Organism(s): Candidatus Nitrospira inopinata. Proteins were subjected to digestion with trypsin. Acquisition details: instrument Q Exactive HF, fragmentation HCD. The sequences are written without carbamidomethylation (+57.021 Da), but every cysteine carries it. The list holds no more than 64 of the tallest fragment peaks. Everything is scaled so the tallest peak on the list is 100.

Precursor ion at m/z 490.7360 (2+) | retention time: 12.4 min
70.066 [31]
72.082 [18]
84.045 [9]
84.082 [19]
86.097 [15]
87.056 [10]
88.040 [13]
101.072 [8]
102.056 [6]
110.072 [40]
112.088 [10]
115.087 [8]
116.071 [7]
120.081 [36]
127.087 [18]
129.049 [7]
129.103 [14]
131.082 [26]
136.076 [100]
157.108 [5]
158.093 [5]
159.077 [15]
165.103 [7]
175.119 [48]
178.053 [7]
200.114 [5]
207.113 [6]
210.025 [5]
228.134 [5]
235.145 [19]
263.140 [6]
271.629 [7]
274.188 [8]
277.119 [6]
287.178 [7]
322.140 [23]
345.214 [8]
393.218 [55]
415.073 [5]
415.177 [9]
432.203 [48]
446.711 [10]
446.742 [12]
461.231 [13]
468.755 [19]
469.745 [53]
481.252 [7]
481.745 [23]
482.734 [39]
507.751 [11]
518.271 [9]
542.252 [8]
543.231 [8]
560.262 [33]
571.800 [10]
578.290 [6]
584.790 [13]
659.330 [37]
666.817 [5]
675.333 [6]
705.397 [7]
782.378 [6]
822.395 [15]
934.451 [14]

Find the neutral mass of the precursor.
The calculation (m/z − 1.00728) × 2 returns 979.457 Da.

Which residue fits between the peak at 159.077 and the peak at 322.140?
The step is 163.063; tyrosine (Y) has residue mass 163.063 and matches it.

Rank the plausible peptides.
SAYVQPCR
Chance of being right: 99%
Other contenders: none in contention

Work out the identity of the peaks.
70.066	immonium P
72.082	immonium V
84.045	immonium Q-NH3
101.072	immonium Q
112.088	immonium R-NH3
131.082	a2
136.076	immonium Y
157.108	y1-H2O
158.093	y1-NH3
159.077	b2
175.119	y1
322.140	b3
415.177	y3-NH3
432.203	y3
542.252	y4-H2O
543.231	y4-NH3
560.262	y4
659.330	y5
822.395	y6